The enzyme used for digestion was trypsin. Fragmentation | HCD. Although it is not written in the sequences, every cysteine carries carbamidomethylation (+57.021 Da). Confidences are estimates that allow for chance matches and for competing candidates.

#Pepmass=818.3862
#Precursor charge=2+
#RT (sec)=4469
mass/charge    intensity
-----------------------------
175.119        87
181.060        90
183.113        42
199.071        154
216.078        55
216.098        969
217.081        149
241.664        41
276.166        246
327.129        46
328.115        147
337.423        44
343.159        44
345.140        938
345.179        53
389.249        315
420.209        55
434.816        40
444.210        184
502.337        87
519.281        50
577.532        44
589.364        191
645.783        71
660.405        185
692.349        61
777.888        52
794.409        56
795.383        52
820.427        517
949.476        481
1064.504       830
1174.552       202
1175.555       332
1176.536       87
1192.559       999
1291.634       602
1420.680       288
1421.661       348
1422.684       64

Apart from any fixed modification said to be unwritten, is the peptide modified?
Nope.

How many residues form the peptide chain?
Number of residues: 14.

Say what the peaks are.
y1 +R = 175.119; y2 +T = 276.166; y3 +I = 389.249; y4 +I = 502.337; y5 +S = 589.364; y6 +A = 660.405; y7 +C = 820.427; y8 +E = 949.476; y9 +D = 1064.504; y10 +Q = 1192.559; y11 +V = 1291.634; y12 +E = 1420.680; b2 +SQ = 216.098; b3 +E = 345.140; b4 +V = 444.210; y10-H2O = 1174.552; b2-NH3 = 199.071; b3-H2O = 327.129; b3-NH3 = 328.115; int VQD = 343.159

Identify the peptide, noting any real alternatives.
SQEVQDECASIITR
Confidence in the match: very high, 99%

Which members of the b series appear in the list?
b2, b3 and b4.

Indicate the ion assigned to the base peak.
The ion observed at m/z 1192.559 is y10. It represents the last 10 residues (QDECASIITR), charge 1+.

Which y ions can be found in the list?
y1, y2, y3, y4, y5, y6, y7, y8, y9, y10, y11 and y12.

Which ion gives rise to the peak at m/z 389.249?
The ion y3 gives the peak at m/z 389.249; it corresponds to the last 3 residues (ITR), charge 1+.